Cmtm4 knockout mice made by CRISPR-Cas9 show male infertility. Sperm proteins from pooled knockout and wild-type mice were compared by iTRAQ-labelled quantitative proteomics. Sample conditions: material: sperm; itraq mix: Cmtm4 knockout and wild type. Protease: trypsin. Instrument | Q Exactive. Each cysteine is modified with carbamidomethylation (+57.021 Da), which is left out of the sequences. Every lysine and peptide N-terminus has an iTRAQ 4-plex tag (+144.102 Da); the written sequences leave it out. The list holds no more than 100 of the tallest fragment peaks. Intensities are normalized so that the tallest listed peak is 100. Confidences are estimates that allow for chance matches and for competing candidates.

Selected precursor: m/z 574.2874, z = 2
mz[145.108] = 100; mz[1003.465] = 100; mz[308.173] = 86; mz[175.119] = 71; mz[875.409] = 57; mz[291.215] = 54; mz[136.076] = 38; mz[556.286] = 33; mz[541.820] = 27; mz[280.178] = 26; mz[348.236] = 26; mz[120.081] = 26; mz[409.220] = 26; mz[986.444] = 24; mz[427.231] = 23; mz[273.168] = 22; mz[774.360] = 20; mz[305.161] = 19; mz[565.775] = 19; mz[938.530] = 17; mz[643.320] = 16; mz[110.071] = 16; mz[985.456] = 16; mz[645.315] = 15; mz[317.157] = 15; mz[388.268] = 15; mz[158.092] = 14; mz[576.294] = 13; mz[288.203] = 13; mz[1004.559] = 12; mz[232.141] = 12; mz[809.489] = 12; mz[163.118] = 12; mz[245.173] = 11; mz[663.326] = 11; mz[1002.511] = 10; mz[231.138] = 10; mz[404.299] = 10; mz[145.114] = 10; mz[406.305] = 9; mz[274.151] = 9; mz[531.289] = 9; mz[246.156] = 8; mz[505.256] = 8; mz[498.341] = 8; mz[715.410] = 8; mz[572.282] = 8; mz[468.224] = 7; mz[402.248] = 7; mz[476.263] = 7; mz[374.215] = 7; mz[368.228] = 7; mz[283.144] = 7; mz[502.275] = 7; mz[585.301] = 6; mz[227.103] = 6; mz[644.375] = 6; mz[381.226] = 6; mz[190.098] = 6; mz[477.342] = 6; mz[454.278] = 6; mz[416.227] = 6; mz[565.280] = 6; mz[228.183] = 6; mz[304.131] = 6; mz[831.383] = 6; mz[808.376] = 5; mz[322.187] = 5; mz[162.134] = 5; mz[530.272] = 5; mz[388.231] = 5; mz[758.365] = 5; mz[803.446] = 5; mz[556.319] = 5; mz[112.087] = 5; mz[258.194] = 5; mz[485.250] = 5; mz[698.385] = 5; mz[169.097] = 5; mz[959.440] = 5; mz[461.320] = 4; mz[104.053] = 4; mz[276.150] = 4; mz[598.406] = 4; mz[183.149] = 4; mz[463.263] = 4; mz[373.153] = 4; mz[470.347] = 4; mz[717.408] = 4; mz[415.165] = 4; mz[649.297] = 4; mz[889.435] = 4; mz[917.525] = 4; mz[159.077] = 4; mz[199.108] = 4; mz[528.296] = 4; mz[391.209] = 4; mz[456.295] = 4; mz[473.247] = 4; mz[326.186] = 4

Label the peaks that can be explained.
tag ion (145.108) | y1 (175.119) | y7 (875.409) | Imm-Y (136.076) | Imm-F (120.081) | b1 (273.168) | y6 (774.360) | y2-NH3 (305.161) | precursor-NH3^2 (565.775) | y5 (643.320) | b5-H2O (645.315) | y1-NH3 (158.092) | b4 (576.294) | a1 (245.173) | b5 (663.326) | b3 (505.256) | y4 (572.282) | y3-NH3 (468.224) | b2 (374.215) | precursor-H2O^2 (565.280) | int(TMA) (304.131) | b6-H2O (808.376) | y2 (322.187) | Imm-R-NH3 (112.087) | y3 (485.250) | Imm-M (104.053)

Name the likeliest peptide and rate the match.
  QTMASYFR, firm

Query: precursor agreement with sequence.
The expected m/z is 574.2880, making the error -1.0 ppm.